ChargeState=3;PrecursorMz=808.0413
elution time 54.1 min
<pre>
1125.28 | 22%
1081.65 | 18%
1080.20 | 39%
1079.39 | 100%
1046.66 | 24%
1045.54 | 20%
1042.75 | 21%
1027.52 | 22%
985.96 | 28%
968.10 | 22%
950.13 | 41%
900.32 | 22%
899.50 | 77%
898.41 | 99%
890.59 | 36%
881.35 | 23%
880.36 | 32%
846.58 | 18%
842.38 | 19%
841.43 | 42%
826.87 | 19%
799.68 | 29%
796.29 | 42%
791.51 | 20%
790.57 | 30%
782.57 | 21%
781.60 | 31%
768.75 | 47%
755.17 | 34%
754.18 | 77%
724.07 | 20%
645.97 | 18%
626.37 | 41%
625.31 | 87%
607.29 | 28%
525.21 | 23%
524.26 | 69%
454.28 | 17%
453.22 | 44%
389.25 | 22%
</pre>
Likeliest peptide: TTEYLTHPVFTSFGSETAMM[+15.9949]R (55%); else TTEYLTHPVFTSFGSETAM[+15.9949]MR (45%)
Protein's organism: Cutibacterium granulosum
Peak labels, taking the likeliest candidate:
453.22,y(3)
454.28,y(3) isotope
524.26,y(4)
525.21,y(4) isotope
607.29,y(5)-H2O
625.31,y(5)
626.37,y(5) isotope
645.97,b(11)²⁺
754.18,y(6) or b(13)-H2O²⁺
841.43,y(7)
842.38,y(7) isotope
890.59,b(16)-H2O²⁺
898.41,y(8)
950.13,b(17)²⁺
985.96,b(18)²⁺
1027.52,y(9)-H2O
1045.54,y(9)

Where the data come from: Sample organism: Cutibacterium granulosum DSM 20700. The peptides result from digestion with trypsin. Setup: Orbitrap Fusion Lumos, CID. Fragment tolerance: 0.5 m/z.